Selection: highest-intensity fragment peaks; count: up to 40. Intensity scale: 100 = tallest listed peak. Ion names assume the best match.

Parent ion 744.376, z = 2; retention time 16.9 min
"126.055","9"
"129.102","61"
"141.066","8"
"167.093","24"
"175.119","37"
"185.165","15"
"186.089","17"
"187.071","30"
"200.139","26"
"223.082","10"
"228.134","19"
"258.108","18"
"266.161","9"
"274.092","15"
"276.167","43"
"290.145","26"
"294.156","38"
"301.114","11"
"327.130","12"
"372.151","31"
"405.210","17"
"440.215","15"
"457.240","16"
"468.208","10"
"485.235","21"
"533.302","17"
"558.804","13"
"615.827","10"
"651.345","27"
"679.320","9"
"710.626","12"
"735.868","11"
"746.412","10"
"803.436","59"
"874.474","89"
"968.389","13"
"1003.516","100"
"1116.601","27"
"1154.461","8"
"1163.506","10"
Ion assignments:
ion	m/z
y1	175.119
int. AN	186.089
b2	187.071
int. NL-CO	200.139
int. NL	228.134
b3	258.108
y2	276.167
int. DAN	301.114
b4	372.151
y3	405.210
a5	457.240
b5-NH3	468.208
b5	485.235
y4	533.302
y10(2+)	558.804
y11(2+)	615.827
y12(2+)	651.345
prec-NH3(2+)	735.868
y6	746.412
y7	803.436
y8	874.474
y9	1003.516
y10	1116.601
Proposed peptide: ADANLEAGNVKETR [0.99]
Mods: none | Molecular formula: C60H102N20O24 | Calculated mass: 1486.7376 Da | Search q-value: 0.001 | Specificity: one end was not made by the enzyme

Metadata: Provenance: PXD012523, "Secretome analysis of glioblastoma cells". The biological material was derived from Homo sapiens. The study asks which proteins glioblastoma cells secrete under hypoxia in a PERK-dependent way. Conditioned serum-free media from LN308 cells were collected after 72 h under hypoxia or normoxia, with or without the PERK inhibitor GSK2606414, and analysed by label-free shotgun proteomics. Recorded for this sample: strain: LN308 glioblastoma cell line; material: conditioned medium (secretome); medium: serum-free DMEM; extract: ethanol-precipitated proteins, tryptic digest. Enzyme: trypsin. Fragmentation was carried out by HCD, with Q Exactive as the instrument.